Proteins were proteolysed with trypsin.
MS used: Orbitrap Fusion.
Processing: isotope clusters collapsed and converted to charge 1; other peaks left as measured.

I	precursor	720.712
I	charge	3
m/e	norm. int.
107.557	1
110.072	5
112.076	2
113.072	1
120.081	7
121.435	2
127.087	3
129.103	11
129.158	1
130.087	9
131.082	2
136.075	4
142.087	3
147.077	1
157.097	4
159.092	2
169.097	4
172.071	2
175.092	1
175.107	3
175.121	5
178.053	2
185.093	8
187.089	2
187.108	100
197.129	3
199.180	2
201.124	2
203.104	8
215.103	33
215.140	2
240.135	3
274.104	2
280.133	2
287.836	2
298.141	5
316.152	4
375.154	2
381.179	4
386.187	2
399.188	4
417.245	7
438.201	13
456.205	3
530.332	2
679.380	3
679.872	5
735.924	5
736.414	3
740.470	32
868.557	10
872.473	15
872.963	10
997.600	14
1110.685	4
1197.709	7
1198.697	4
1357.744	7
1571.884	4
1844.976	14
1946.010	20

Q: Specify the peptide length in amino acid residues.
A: It contains 19 residues.

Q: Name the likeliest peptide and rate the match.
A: DVTTGDTLC(+57.02)SIEKPIILER, secure

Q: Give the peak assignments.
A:
mz,ion
175.107,int TT-CO
175.121,y1
185.093,int TT-H2O
187.108,a2
197.129,int TL-H2O
201.124,int VT
203.104,int TT
215.103,b2
215.140,int TL
274.104,int TGD
298.141,b3-H2O
316.152,b3
375.154,int TTGD
399.188,b4-H2O
417.245,y3
456.205,b5-H2O
530.332,y4
679.380,y11(2+)
735.924,y12(2+)
740.470,y6
868.557,y7
872.473,y15(2+)
997.600,y8
1110.685,y9
1197.709,y10
1357.744,y11
1571.884,y13
1844.976,y16
1946.010,y17

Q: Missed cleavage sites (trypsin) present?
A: Zero.

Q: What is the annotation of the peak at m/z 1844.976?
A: The ion y16 gives the peak at m/z 1844.976; it corresponds to the last 16 residues (TGDTLCSIEKPIILER), charge 1+.